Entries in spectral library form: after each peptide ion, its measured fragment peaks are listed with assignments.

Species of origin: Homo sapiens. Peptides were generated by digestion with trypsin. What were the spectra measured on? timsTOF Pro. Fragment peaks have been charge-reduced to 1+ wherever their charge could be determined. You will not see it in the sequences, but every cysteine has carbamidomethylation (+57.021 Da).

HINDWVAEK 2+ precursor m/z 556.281
258.1458	5	y2-H2O
276.1570	9	y2
347.1905	28	y3
364.1293	5	?
365.1877	6	b3
416.1548	16	internal-NDW
480.2185	35	b4
481.1955	8	?
516.2310	6	?
529.2413	7	internal-INDW
531.2598	6	?
546.7307	6	?
551.2548	7	?
586.2585	5	?
622.3171	9	?
632.3420	8	y5
633.3460	13	?
636.3120	7	?
638.3027	8	a5
640.3141	10	?
646.3140	6	?
649.2696	7	b5-NH3
666.2969	47	b5
669.3935	21	?
713.3463	7	?
727.3654	14	?
765.3754	21	b6
766.3683	22	?
776.3577	5	?
836.4085	25	b7
854.4092	9	?
857.4099	5	?
861.4148	48	y7
911.5213	24	?
937.4657	6	?
947.4521	5	b8-H2O
965.4568	6	b8
974.4982	29	y8
1031.5231	11	?
1111.5510	100	precursor
Confidence: very high

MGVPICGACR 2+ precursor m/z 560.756
260.1415	2	a3
288.1352	8	b3
289.0957	1	internal-CGA
318.1205	2	y2-NH3
335.1484	1	y2
357.1928	1	a4
371.1719	7	internal-PIC
385.1877	2	b4
406.1846	3	y3
428.1939	2	internal-PICG
463.2061	23	y4
470.2812	2	a5
498.2737	1	b5
499.2293	1	internal-PICGA
546.3043	2	?
606.2095	8	y5-NH3
623.2325	2	y5
645.3134	1	?
659.2674	2	?
677.2798	1	?
736.3230	51	y6
742.3682	3	?
816.3497	6	y7-NH3
833.3734	100	y7
835.3766	28	?
923.3692	1	?
932.4420	9	y8
989.4677	16	y9
1120.5135	3	?
1546.8138	4	?
Confidence: very high